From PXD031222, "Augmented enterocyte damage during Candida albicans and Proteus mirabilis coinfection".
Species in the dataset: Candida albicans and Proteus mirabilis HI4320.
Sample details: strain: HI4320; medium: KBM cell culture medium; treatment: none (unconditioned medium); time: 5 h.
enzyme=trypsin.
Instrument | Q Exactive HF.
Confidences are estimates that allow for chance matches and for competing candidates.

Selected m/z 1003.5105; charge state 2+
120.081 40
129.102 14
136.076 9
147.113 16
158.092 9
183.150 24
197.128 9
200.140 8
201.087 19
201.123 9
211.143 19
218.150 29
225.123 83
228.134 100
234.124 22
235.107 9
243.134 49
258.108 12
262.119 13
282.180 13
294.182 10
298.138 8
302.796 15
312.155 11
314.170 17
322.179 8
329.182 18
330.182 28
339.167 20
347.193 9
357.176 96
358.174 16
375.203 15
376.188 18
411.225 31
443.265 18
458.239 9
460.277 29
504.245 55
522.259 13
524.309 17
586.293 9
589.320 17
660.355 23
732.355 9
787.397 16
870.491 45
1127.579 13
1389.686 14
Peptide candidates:
- (+42.01)-SLNFLDFEQPIAELEAK (99%)
Modified residues: acetylation on the N-terminus
Calculated mass: 2005.0044 Da
Precursor mass error: +1.0 ppm
Cleavages seen: 12 of 16
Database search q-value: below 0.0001
Precursor neutral mass: 2005.006 Da
Assignments:
* 120.081 = immonium F
* 129.102 = y1-H2O
* 147.113 = y1
* 183.150 = internal PI-CO
* 200.140 = y2-H2O
* 201.087 = internal AE
* 201.123 = y2-NH3
* 211.143 = internal PI
* 218.150 = y2
* 225.123 = b2-H2O
* 228.134 = internal LN
* 234.124 = internal NF-CO
* 243.134 = b2
* 258.108 = internal EQ
* 262.119 = internal NF
* 282.180 = internal PIA
* 314.170 = internal IAE
* 329.182 = a3
* 339.167 = b3-H2O
* 347.193 = y3
* 357.176 = b3
* 375.203 = internal LNF
* 376.188 = internal FLD
* 411.225 = internal PIAE
* 460.277 = y4
* 504.245 = b4
* 524.309 = internal PIAEL
* 589.320 = y5
* 660.355 = y6
* 732.355 = b6
* 870.491 = y8
* 1389.686 = y12